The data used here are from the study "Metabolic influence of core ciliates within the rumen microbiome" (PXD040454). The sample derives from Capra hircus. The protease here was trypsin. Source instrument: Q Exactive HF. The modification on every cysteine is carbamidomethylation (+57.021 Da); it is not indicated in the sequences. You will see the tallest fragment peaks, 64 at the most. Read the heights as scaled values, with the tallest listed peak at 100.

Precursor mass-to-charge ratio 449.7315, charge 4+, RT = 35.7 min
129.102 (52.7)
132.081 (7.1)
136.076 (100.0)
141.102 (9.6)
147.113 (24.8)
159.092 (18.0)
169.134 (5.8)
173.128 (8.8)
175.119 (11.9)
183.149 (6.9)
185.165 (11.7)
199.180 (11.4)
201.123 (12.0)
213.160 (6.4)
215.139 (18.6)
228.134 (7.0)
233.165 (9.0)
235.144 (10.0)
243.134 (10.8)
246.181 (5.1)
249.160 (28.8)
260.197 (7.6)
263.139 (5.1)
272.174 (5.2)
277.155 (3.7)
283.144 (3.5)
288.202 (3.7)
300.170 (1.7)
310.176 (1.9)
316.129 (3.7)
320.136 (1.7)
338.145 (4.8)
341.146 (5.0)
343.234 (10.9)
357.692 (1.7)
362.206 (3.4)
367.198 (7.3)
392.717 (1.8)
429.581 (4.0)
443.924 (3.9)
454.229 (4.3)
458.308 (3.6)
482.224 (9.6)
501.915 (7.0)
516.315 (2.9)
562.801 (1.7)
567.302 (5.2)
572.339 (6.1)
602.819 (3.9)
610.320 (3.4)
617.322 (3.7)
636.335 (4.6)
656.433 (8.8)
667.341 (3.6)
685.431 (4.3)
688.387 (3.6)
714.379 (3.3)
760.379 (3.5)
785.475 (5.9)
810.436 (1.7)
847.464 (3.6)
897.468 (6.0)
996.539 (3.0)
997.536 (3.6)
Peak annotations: 147.113 y1 | 310.176 y2 | 367.198 y3 | 482.224 y4 | 610.320 y5 | 362.206 y6++ | 810.436 y7 | 897.468 y8 | 996.539 y9 | 567.302 y10++ | 602.819 y11++ | 667.341 y12++ | 760.379 y13++ | 277.155 b2 | 129.102 y1-H2O | 249.160 a2 | 173.128 internal SL-CO | 201.123 internal SL | 272.174 internal LW-CO | 300.170 internal LW | 316.129 internal WE | 320.136 internal EAH-H2O | 338.145 internal EAH | 136.076 imm(Y) | 159.092 imm(W) | 997.536 y9 iso1
Peptide call: YLWEAHVSSLKDGYK
P(correct): 0.99
PTMs: none
Share of listed intensity explained: 57%
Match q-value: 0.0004